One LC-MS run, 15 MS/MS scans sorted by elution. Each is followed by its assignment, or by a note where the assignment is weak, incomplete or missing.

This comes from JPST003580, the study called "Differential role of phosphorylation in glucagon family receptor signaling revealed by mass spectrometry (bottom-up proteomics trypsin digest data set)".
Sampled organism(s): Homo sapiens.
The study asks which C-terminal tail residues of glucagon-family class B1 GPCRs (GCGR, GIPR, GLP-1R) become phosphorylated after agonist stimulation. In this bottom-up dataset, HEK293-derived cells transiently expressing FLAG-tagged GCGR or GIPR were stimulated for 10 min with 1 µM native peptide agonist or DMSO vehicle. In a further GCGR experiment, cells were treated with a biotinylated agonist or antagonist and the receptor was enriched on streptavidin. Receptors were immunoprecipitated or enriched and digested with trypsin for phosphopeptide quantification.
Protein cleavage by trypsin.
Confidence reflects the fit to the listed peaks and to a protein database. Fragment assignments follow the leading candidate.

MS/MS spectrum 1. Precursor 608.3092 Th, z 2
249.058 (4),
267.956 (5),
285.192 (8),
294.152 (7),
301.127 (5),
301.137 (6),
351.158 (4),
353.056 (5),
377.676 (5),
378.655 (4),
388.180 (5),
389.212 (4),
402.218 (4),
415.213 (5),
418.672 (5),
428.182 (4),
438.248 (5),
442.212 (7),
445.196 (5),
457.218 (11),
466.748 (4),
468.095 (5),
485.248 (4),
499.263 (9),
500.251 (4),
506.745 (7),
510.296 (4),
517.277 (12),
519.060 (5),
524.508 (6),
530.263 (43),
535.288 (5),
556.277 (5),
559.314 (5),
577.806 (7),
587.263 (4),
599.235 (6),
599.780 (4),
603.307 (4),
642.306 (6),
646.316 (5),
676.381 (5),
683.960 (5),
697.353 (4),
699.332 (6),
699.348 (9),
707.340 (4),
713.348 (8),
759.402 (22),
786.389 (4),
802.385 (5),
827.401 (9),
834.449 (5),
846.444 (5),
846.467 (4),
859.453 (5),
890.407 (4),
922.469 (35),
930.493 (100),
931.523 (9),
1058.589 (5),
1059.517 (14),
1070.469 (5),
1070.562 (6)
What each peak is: 294.152 b2; 389.212 y3; 457.218 b3; 499.263 y4-H2O; 500.251 y4-NH3; 517.277 y4; 530.263 y8^2; 646.316 y5; 699.348 b5; 759.402 y6; 827.401 b6; 922.469 y7; 1059.517 y8
Candidate: [Carbamidomethyl]-VHYLEQQNK 0.85
Calculated mass: 1214.6044 Da; Explained intensity: 34%; From protein: Neurofilament medium polypeptide (NEFM, P07197); Measured neutral mass: 1214.604 Da

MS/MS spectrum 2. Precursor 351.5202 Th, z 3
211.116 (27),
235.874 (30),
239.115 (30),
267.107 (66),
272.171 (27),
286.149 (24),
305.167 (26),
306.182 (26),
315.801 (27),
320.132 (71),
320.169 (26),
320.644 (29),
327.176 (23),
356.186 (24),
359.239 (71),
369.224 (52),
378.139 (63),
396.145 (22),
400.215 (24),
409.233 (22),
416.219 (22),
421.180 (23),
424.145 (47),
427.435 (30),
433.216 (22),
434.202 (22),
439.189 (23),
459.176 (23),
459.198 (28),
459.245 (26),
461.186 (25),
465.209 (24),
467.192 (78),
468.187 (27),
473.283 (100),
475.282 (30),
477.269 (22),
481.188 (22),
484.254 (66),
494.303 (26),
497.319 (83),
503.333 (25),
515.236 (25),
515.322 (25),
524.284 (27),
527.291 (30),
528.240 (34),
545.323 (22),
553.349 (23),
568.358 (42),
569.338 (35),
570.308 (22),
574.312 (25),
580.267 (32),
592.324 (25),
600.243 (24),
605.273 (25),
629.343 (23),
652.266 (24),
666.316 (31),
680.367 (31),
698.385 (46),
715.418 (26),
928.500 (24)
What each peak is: 320.132 b3-H2O; 359.239 y3; 467.192 b4; 473.283 y4; 569.338 y5-NH3; 580.267 b5; 698.385 y6-NH3; 715.418 y6
Candidate: AEHELNLAR 0.90
Calculated mass: 1051.5411 Da; Explained intensity: 22%; From protein: NADH dehydrogenase [ubiquinone] 1 alpha subcomplex subunit 5 (NDUFA5, Q16718); Measured neutral mass: 1051.539 Da

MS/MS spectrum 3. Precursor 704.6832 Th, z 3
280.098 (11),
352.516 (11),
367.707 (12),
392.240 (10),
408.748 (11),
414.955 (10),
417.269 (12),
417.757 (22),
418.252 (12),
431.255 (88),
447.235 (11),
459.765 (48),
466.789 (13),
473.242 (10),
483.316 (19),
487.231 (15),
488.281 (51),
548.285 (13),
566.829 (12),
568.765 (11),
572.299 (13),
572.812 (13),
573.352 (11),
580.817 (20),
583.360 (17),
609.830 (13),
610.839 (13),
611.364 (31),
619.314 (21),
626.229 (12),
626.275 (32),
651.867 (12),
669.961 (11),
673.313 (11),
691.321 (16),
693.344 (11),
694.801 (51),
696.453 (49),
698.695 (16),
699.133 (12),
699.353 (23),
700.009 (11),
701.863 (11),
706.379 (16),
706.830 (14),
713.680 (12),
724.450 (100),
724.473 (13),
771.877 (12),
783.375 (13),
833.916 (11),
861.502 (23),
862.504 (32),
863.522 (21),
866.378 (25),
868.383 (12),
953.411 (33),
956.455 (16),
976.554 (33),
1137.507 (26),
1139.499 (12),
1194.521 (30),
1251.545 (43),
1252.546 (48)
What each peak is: 431.255 b7^2; 447.235 y4; 459.765 b8^2; 488.281 b9^2; 548.285 y5; 611.364 b5; 619.314 y6; 626.275 y13^2; 694.801 y14^2; 696.453 a6; 724.450 b6; 861.502 b7; 866.378 y8; 953.411 y9; 1137.507 y11; 1194.521 y12; 1251.545 y13; 1252.546 y13+i
Candidate: [Carbamidomethyl]-RVLGQLHGGPSSC[Carbamidomethyl]SATGTNR 0.65
Measured neutral mass: 2111.028 Da

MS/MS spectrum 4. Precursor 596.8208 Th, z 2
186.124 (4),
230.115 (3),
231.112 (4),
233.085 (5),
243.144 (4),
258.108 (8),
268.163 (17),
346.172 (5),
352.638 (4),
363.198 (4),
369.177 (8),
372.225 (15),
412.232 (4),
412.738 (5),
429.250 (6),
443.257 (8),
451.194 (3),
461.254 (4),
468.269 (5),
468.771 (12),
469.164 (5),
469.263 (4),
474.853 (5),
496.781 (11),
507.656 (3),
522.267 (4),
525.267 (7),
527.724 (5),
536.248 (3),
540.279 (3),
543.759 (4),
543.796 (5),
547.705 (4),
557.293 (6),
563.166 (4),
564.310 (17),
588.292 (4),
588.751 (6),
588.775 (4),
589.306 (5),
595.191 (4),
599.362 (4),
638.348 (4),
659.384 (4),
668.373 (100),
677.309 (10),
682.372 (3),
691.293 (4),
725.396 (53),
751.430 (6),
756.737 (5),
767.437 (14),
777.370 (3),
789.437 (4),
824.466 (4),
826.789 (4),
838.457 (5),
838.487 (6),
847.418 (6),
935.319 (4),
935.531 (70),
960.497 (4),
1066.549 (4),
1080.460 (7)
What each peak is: 230.115 a2; 258.108 b2; 372.225 y3; 443.257 y4; 468.269 y9^2; 522.267 int. PQAPQ; 525.267 b5; 564.310 int. PAVPQA; 668.373 y6; 767.437 y7; 838.487 y8; 935.531 y9
Candidate: [Carbamidomethyl]-AEPAVPQAPQK 0.60; else AE[Carbamidomethyl]PAVPQAPQK 0.10
The doubt is over which residue is modified.
Measured neutral mass: 1191.627 Da

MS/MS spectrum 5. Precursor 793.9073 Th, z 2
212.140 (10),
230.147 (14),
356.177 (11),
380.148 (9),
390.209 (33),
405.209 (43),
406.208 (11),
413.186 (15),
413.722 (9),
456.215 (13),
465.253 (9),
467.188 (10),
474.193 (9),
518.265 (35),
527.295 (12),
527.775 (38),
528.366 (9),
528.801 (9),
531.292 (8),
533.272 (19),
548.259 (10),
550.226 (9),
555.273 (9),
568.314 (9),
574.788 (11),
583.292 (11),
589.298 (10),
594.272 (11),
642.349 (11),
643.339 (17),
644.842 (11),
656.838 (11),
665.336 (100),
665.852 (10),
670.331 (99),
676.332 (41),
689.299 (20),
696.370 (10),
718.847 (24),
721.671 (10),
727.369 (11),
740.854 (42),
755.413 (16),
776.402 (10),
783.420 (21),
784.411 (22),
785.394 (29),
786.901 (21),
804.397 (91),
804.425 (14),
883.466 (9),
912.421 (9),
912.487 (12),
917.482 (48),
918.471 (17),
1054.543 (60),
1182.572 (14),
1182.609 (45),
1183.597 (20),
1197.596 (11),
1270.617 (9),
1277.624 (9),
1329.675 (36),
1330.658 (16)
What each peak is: 230.147 a2; 390.209 y3; 405.209 b3; 518.265 y4; 527.775 y9^2; 533.272 b4; 583.292 y10-NH3^2; 589.298 y5; 665.336 y11^2; 670.331 b5; 676.332 y6; 783.420 b6; 785.394 parent-NH3^2; 804.397 y7; 917.482 y8; 1054.543 y9; 1182.609 y10; 1197.596 b10; 1329.675 y11
Candidate: [Carbamidomethyl]-SIFQHIQSAQSQR 0.75
Measured neutral mass: 1585.800 Da

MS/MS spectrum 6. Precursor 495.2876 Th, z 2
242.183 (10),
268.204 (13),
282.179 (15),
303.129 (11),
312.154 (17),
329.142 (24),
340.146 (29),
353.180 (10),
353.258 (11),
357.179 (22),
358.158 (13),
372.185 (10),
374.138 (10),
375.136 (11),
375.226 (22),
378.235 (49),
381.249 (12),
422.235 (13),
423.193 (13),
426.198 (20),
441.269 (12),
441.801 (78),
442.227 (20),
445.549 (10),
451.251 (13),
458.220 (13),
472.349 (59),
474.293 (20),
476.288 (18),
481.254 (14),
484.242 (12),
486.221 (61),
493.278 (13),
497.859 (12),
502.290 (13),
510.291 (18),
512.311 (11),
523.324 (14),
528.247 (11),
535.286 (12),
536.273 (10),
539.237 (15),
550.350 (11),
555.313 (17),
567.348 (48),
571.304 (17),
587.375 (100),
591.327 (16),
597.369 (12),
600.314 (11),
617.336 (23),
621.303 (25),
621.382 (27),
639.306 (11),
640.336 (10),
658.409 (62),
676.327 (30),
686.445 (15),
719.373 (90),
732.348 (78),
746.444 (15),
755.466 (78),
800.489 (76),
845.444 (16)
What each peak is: 282.179 int. PAL; 375.226 y3; 378.235 y7^2; 381.249 int. PALV; 441.269 int. LVVE; 451.251 y8-NH3^2; 474.293 y4; 587.375 y5; 658.409 y6; 755.466 y7
Candidate: AYPALVVEK 0.99
Calculated mass: 988.5593 Da; Explained intensity: 24%; From protein: DNA-dependent protein kinase catalytic subunit (PRKDC, P78527); Measured neutral mass: 988.561 Da

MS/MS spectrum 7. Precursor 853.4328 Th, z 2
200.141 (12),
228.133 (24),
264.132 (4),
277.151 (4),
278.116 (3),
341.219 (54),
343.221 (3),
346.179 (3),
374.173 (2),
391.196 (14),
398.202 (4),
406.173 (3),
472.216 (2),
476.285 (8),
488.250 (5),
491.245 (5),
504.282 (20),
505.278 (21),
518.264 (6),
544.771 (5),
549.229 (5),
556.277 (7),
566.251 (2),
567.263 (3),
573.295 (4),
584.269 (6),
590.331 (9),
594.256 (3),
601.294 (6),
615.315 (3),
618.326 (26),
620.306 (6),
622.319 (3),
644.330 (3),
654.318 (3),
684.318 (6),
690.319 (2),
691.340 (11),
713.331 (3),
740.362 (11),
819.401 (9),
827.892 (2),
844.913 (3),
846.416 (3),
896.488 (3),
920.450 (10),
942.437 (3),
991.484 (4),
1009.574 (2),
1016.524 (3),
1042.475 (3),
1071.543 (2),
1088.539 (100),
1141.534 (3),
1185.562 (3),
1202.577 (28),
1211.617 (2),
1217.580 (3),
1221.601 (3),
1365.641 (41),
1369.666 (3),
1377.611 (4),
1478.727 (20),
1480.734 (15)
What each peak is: 200.141 a2; 228.133 b2; 278.116 int. YN; 341.219 b3; 391.196 int. IYN; 398.202 int. PATQ; 476.285 a4; 488.250 y4-NH3; 504.282 b4; 505.278 y4; 544.771 y10^2; 584.269 int. PATQAD; 590.331 a5; 601.294 b5-NH3; 618.326 b5; 620.306 y5; 691.340 y6; 819.401 y7; 844.913 parent-NH3^2; 920.450 y8; 991.484 y9; 1088.539 y10; 1185.562 y11-NH3; 1202.577 y11; 1365.641 y12; 1369.666 b12-H2O; 1478.727 y13
Candidate: [Carbamidomethyl]-AVIYNPATQADWTAK 0.75
Measured neutral mass: 1704.851 Da

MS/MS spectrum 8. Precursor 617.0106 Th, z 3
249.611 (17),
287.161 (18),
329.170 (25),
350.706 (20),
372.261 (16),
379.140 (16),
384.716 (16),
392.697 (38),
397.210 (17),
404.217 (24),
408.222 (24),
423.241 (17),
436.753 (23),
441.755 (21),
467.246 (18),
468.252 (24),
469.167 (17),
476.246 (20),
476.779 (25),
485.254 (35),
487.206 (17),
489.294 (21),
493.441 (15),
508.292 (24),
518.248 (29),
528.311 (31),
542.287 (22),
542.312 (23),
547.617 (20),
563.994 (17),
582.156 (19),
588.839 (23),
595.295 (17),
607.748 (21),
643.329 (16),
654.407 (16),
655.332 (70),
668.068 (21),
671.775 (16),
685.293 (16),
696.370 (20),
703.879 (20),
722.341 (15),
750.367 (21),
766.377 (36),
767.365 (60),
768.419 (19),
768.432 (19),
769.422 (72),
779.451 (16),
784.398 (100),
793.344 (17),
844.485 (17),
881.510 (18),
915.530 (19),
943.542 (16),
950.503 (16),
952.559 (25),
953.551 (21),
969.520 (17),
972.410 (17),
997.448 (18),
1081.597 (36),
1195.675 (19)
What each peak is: 384.716 y6^2; 392.697 b7^2; 397.210 b3-NH3; 468.252 b4-NH3; 476.246 b9-NH3^2; 476.779 y8^2; 508.292 y4-H2O; 542.287 b5; 588.839 b11-H2O^2; 655.332 y5; 766.377 b7-H2O; 767.365 b7-NH3; 768.419 y6; 784.398 b7; 881.510 y7; 950.503 b9-H2O; 952.559 y8; 1081.597 b10
Candidate: [Carbamidomethyl]-KLDAGNQLALIEELHK 0.20; else KLD[Carbamidomethyl]AGNQLALIEELHK 0.10
The doubt is over which residue is modified.
Measured neutral mass: 1848.010 Da

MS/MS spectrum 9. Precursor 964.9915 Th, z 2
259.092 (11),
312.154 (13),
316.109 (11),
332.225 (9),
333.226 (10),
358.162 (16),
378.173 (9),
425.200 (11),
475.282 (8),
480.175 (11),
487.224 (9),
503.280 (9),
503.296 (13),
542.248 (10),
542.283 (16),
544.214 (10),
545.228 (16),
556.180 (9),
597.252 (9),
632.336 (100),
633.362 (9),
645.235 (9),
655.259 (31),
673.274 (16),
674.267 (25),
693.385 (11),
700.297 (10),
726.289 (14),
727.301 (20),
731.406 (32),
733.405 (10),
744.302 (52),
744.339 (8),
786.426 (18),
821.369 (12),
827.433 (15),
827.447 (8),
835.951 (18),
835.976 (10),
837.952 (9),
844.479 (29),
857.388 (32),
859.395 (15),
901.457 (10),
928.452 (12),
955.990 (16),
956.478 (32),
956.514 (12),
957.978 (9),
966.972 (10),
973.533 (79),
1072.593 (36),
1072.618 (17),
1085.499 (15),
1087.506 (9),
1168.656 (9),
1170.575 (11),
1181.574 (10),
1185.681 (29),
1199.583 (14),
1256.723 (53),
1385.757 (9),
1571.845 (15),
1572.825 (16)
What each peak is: 259.092 b2; 332.225 y2; 358.162 b3; 503.296 y4; 632.336 y5; 655.259 b6-H2O; 673.274 b6; 693.385 y12^2; 726.289 b7-H2O; 731.406 y6; 744.302 b7; 786.426 y14^2; 827.433 y15-NH3^2; 827.447 y7-NH3; 835.951 y15^2; 844.479 y7; 857.388 b8; 955.990 parent-H2O^2; 956.478 parent-NH3^2; 956.514 y8-NH3; 973.533 y8; 1072.593 y9; 1085.499 b10; 1168.656 y10-NH3; 1185.681 y10; 1256.723 y11; 1385.757 y12; 1571.845 y14
Candidate: EEVGEEAIVELVENGK[Carbamidomethyl]K 0.65; else EEVGEEAIVELVE[Carbamidomethyl]NGKK 0.05
The doubt is over which residue is modified.
Measured neutral mass: 1927.968 Da

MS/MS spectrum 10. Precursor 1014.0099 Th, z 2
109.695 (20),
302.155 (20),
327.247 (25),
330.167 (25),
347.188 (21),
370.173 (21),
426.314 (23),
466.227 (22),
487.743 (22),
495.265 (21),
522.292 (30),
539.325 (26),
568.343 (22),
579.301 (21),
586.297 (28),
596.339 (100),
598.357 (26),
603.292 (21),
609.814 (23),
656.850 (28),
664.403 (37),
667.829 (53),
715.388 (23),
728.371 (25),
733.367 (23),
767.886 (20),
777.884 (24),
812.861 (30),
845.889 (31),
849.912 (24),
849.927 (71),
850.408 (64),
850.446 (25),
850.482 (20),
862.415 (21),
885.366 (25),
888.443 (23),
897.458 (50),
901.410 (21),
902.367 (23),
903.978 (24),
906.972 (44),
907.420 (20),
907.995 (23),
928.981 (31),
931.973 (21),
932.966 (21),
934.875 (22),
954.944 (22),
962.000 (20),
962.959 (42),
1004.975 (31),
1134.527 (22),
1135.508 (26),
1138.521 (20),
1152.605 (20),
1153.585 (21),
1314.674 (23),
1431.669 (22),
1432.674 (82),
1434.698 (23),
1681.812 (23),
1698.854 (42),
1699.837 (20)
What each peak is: 330.167 y3-NH3; 347.188 y3; 522.292 b5-NH3; 539.325 b5; 596.339 b6; 849.927 y16^2; 888.443 b17-H2O^2; 897.458 b17^2; 901.410 y8-NH3; 931.973 b18-H2O^2; 1134.527 y10; 1431.669 y13; 1681.812 y16-NH3; 1698.854 y16
Candidate: TNLPLGPSIDTHGETFLSQ 0.40
Measured neutral mass: 2026.005 Da

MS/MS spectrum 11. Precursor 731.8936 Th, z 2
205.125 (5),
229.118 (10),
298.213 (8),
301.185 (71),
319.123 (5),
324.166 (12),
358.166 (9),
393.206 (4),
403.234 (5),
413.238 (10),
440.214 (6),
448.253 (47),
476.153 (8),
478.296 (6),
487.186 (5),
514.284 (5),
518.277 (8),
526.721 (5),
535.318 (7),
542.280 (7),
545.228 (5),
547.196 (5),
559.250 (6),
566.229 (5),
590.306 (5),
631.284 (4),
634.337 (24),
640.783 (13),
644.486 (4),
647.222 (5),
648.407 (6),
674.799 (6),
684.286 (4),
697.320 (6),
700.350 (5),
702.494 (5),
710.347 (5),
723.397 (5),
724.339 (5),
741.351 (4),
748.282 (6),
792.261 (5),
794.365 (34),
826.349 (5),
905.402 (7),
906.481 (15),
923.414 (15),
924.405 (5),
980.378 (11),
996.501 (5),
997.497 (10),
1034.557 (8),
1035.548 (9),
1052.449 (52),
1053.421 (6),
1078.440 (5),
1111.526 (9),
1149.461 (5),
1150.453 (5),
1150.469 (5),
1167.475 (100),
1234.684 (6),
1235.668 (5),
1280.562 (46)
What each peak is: no ion series assigned
Candidate: not identified
Measured neutral mass: 1461.773 Da

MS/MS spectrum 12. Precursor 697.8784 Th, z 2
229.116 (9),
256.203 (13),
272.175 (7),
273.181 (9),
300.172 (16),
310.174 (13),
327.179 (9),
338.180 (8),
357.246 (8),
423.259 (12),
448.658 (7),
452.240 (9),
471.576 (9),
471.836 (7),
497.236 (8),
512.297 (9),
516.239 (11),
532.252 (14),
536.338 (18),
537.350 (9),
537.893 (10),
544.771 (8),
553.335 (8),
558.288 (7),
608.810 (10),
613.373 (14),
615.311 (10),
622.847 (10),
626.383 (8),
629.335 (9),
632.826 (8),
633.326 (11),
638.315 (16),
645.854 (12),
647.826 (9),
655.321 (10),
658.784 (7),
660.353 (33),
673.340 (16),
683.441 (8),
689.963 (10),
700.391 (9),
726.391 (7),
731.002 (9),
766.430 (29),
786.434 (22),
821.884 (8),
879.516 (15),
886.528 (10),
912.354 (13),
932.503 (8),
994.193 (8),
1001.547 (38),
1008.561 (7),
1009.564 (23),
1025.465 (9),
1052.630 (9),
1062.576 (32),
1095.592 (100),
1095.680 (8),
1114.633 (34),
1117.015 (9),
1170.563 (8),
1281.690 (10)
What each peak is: 272.175 a2; 300.172 b2; 310.174 y2; 423.259 y3; 516.239 b4; 536.338 y4; 629.335 b5; 632.826 y10-NH3^2; 633.326 y10-NH3^2+i; 766.430 y6; 879.516 y7; 1008.561 y8; 1095.592 y9; 1281.690 y10
Candidate: LWSEITELLYK 0.99
Calculated mass: 1393.7493 Da; Explained intensity: 31%; From protein: Leucine-rich PPR motif-containing protein, mitochondrial (LRPPRC, P42704); Measured neutral mass: 1393.742 Da

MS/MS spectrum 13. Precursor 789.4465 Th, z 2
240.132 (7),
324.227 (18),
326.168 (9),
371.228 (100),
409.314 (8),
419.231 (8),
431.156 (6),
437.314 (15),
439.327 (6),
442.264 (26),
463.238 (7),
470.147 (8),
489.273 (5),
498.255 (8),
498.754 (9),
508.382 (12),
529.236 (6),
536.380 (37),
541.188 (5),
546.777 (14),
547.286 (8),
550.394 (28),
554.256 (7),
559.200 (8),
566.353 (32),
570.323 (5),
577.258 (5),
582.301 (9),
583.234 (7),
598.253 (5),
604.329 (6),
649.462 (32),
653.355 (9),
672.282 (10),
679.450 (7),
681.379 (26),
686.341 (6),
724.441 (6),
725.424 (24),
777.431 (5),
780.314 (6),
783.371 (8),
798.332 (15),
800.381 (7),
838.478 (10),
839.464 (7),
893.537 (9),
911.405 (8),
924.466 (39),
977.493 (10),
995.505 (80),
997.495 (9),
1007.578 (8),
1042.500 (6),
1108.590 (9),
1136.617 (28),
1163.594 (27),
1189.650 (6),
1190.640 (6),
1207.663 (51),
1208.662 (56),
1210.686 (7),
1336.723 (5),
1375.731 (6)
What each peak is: 240.132 int. APA; 324.227 int. PLL; 371.228 y4; 437.314 int. PLLL; 442.264 y5; 508.382 a5; 536.380 b5; 566.353 int. PLLLE; 649.462 b6; 681.379 int. PLLLED; 800.381 y9; 893.537 b8; 911.405 y10-H2O; 1007.578 b10; 1042.500 y11; 1136.617 b11; 1189.650 b12-H2O; 1207.663 b12; 1208.662 b12+i; 1375.731 b14
Candidate: LVPLLLEDGGEAPAAL 0.99
Calculated mass: 1576.8712 Da; Explained intensity: 50%; From protein: Cytoplasmic dynein 1 heavy chain 1 (DYNC1H1, Q14204); Measured neutral mass: 1576.878 Da

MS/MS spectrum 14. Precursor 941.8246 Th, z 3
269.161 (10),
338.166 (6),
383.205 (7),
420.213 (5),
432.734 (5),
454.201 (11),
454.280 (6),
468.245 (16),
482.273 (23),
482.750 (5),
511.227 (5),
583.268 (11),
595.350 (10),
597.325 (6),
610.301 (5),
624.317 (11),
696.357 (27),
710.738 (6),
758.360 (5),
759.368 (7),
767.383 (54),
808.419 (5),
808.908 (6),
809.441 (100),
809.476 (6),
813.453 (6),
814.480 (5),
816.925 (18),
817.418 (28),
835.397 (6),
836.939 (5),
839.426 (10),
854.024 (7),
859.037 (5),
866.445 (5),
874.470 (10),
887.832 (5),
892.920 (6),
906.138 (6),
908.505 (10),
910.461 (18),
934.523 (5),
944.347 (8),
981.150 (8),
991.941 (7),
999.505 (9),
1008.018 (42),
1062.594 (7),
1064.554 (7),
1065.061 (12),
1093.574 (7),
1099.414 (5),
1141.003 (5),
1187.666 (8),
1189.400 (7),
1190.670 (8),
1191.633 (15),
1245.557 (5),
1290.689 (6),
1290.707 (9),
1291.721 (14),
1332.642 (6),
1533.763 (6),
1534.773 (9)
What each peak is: 269.161 y2; 383.205 int. PWV; 420.213 y7^2; 454.201 int. PNNQ; 468.245 int. PQEL; 482.273 int. PWVV; 511.227 int. PNNQG; 583.268 b5; 696.357 b6; 767.383 y14^2; 808.419 y15-NH3^2; 809.441 b7; 816.925 y15^2; 839.426 y7; 866.445 y16^2; 910.461 y8; 999.505 y18-NH3^2; 1008.018 y18^2; 1064.554 y19^2; 1065.061 y19^2+i; 1191.633 b10; 1290.707 b11; 1291.721 b11+i; 1533.763 y14; 1534.773 y14+i
Candidate: LDPQELLPWVVPNNQGIAQEEALHL 0.90
Calculated mass: 2822.4603 Da; Explained intensity: 62%; From protein: Reticulocalbin-2 (RCN2, Q14257); Measured neutral mass: 2822.452 Da

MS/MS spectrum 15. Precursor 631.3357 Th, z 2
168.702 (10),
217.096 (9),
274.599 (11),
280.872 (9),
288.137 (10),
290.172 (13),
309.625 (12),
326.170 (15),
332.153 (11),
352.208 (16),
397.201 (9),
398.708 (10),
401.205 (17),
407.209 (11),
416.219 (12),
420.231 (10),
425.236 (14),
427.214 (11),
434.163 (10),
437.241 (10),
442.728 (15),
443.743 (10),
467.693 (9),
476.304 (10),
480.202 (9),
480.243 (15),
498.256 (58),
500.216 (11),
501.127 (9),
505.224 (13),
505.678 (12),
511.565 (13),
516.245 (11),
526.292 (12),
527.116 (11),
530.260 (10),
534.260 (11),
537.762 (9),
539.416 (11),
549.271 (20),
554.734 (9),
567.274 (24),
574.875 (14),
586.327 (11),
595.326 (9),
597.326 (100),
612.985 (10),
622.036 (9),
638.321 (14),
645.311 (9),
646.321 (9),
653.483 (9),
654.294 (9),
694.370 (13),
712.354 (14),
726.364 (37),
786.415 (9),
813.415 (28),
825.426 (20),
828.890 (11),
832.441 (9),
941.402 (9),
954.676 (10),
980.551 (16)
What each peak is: 290.172 y3; 326.170 b3; 425.236 b4; 437.241 y4; 526.292 b5; 726.364 b7; 825.426 b8
Candidate: DLPVTEAVFSAL 0.80
Measured neutral mass: 1260.657 Da